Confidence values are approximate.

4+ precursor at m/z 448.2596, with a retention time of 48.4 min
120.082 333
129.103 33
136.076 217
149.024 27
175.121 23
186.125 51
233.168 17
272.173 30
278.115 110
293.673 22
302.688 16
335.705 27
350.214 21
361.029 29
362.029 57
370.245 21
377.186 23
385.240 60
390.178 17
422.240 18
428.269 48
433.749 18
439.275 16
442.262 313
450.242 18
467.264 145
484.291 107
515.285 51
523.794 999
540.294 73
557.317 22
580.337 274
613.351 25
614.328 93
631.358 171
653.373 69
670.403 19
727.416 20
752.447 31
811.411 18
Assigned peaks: y1 (175.121), y2 (272.173), y4 (557.317), y5 (670.403), y5²⁺ (335.705), y6²⁺ (385.240), y7²⁺ (442.262), y8²⁺ (523.794), y9²⁺ (580.337), b3 (370.245), b4 (484.291), b5 (631.358), y4-NH3 (540.294), y5-NH3 (653.373), y6-NH3 (752.447), y7-NH3²⁺ (433.749), y8-NH3²⁺ (515.285), b4-NH3 (467.264), b5-H2O (613.351), b5-NH3 (614.328), b6-NH3 (727.416), YN internal (278.115), YNV internal (377.186), QNF internal (390.178), immonium F (120.082), immonium Y (136.076)
Peptide call: KLQNFLYNVLERPR (prob. 99%)
PTMs: none; Monoisotopic mass: 1788.9999 Da; Mass error: +5.2 ppm; Explained intensity: 89%; Protein match: Potassium voltage-gated channel subfamily KQT member 2 (KCNQ2, O43526); Location: 76-89; Precursor neutral mass: 1789.009 Da; Order taken from the database: K1-Q3, E11-R12

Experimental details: Derived from Homo sapiens. The enzyme used for digestion was trypsin. Fragmentation was carried out by HCD.